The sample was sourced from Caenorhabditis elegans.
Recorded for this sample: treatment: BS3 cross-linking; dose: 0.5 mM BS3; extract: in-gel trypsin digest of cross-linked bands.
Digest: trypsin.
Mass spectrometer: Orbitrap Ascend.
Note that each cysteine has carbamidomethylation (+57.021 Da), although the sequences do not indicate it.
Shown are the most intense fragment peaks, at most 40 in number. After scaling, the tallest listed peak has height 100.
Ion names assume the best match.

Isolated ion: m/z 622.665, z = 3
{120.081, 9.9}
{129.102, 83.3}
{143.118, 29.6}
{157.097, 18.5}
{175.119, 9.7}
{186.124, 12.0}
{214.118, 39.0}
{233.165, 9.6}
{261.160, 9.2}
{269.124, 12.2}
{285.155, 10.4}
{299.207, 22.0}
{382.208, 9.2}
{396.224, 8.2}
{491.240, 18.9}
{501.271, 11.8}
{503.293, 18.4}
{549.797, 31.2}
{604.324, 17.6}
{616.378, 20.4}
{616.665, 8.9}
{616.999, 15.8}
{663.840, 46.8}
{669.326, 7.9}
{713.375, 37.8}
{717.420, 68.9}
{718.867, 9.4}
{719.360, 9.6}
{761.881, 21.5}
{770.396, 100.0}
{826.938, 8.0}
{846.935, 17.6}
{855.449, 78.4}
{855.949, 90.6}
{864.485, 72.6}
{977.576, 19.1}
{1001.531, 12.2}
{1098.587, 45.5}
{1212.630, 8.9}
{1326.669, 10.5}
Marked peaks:
* 175.12 = y1 +R
* 491.24 = y4 +MQG
* 604.32 = y5 +I
* 1001.53 = y8 +HFL
* 501.27 = y8(2+)
* 1098.59 = y9 +P
* 549.80 = y9(2+)
* 1212.63 = y10 +N
* 1326.67 = y11 +N
* 663.84 = y11(2+)
* 713.38 = y12(2+) +V
* 770.40 = y13(2+) +N
* 826.94 = y14(2+) +L
* 855.45 = y15(2+) +G
* 157.10 = b2 +GV
* 214.12 = b3 +G
* 761.88 = y13-NH3(2+)
* 846.94 = y15-NH3(2+)
* 129.10 = a2
* 186.12 = a3
* 616.67 = precursor-H2O(3+)
* 233.17 = FL-CO internal
* 261.16 = FL internal
* 285.16 = GLN internal
* 120.08 = imm. F
* 617.00 = precursor-H2O(3+)+i
* 855.95 = y15(2+)+i
Likeliest peptide: GVGLNVNNPHFLIMQGR - 99%
Share of listed intensity explained: 72%; Cleavages seen: 11 of 16; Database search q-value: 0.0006; Precursor neutral mass: 1864.973 Da; Order not fixed by the main ion series: G1-V2, H10-L12, M14-G16